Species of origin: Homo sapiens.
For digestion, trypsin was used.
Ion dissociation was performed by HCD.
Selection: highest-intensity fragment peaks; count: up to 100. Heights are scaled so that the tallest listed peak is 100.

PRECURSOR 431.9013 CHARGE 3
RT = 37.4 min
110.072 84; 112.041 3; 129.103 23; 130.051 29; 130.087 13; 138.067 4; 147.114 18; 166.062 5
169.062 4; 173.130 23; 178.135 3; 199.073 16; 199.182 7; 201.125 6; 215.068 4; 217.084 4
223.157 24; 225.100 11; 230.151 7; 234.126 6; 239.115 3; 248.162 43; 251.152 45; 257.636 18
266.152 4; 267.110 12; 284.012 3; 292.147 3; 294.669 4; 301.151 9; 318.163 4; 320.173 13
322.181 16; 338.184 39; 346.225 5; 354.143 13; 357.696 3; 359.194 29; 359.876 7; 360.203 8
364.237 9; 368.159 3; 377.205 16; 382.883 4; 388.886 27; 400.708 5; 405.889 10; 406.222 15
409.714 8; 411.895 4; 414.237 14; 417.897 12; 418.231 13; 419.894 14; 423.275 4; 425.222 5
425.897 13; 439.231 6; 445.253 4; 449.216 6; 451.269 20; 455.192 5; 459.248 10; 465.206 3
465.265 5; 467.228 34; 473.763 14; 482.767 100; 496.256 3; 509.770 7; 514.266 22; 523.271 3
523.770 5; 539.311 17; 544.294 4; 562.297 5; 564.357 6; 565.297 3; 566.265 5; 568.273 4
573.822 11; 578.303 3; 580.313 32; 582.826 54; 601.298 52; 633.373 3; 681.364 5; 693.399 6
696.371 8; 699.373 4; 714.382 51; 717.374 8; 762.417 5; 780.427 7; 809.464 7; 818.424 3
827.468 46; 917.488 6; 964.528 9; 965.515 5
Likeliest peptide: [+42.0106]-SSLHLLSHETK
Probability correct: 99%
Formula: C56H92N16O19
Calculated mass: 1292.6725 Da
Intensity explained: 83%
Backbone bonds with an ion: 10 of 10
From protein: Centrosomal protein 43 (CEP43, O95684)
Protein positions: 215-225
Organism: Homo sapiens
Annotated peaks: 110.072 [imm. H], 129.103 [y1-H2O], 130.051 [b1], 130.087 [y1-NH3], 147.114 [y1], 173.130 [SL-CO internal], 199.073 [b2-H2O], 201.125 [SL internal], 217.084 [b2], 223.157 [LH-CO internal], 225.100 [SH internal], 230.151 [y2-H2O], 239.115 [HE-CO internal], 248.162 [y2], 251.152 [LH internal], 257.636 [y4^2], 267.110 [HE internal], 292.147 [y5-H2O^2], 301.151 [y5^2], 320.173 [SLH-H2O internal], 322.181 [y8^3], 338.184 [SLH internal], 354.143 [SHE internal], 357.696 [y6^2], 359.194 [y3-H2O], 359.876 [y9^3], 364.237 [LHL internal], 368.159 [HET internal], 377.205 [y3], 388.886 [y10^3], 414.237 [y7^2], 425.897 [parent-H2O^3], 439.231 [a4], 449.216 [b4-H2O], 451.269 [SLHL internal], 455.192 [SHET internal], 459.248 [b8^2], 467.228 [b4], 473.763 [y8-H2O^2], 482.767 [y8^2], 496.256 [y4-H2O], 514.266 [y4], 523.770 [b9^2], 539.311 [y9^2], 562.297 [b5-H2O], 573.822 [y10-H2O^2], 580.313 [b5], 582.826 [y10^2], 601.298 [y5], 693.399 [b6], 696.371 [y6-H2O], 714.382 [y6], 762.417 [b7-H2O], 780.427 [b7], 809.464 [y7-H2O], 827.468 [y7], 917.488 [b8], 964.528 [y8]